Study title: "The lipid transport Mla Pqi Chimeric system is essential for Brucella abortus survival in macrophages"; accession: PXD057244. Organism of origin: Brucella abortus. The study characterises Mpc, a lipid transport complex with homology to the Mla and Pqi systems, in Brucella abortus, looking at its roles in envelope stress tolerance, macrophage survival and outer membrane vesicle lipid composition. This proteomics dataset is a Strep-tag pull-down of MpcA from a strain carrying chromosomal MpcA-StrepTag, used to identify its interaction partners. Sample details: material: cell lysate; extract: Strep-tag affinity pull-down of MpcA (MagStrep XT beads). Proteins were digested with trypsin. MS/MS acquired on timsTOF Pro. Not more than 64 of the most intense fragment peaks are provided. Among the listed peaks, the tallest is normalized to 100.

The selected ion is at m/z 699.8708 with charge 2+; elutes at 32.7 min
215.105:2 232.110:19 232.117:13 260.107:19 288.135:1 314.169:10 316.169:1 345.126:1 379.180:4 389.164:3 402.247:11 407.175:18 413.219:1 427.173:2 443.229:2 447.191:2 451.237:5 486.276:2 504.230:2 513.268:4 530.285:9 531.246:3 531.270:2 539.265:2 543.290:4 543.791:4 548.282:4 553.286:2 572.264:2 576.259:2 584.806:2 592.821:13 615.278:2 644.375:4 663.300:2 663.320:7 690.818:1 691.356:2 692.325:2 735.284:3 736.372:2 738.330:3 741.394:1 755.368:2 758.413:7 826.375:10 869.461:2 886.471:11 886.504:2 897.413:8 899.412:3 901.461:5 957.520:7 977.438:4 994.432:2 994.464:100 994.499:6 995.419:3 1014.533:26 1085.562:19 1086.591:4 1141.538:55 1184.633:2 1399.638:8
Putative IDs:
1) DVVAGAQNLEGLGR 99%
Chemical formula: C58H99N19O21 | Calculated monoisotopic mass: 1397.7263 Da | Mass error: +0.5 ppm | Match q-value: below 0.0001 | Protein: D-erythritol 1-phosphate dehydrogenase (eryB, Q2YIQ2) | Species: Brucella abortus | Observed mass: 1397.727 Da | Order not fixed by the main ion series: D1-V2, L9-E10, G11-R14
Marked peaks:
mz,ion
1014.533,y10
1085.562,y11
592.821,y12²⁺
402.247,y4
886.471,y8
314.169,b3
758.413,y7
957.520,y9
644.375,y6
513.268,b6
543.791,y11²⁺ isotope
543.290,y11²⁺
738.330,b8-NH3
691.356,prec-NH3²⁺
869.461,y8-NH3
755.368,b8
215.105,b2
1184.633,y12
741.394,y7-NH3
Further peaks fit a co-eluting peptide: C[+57.0215]VFPAYDQC[+57.0215]IK, charge 2, m/z 700.82; its peaks: b2 260.107, b3 407.175, b4 504.230, y4 548.282, y6 826.375, y7 897.413, y8 994.464, y9 1141.538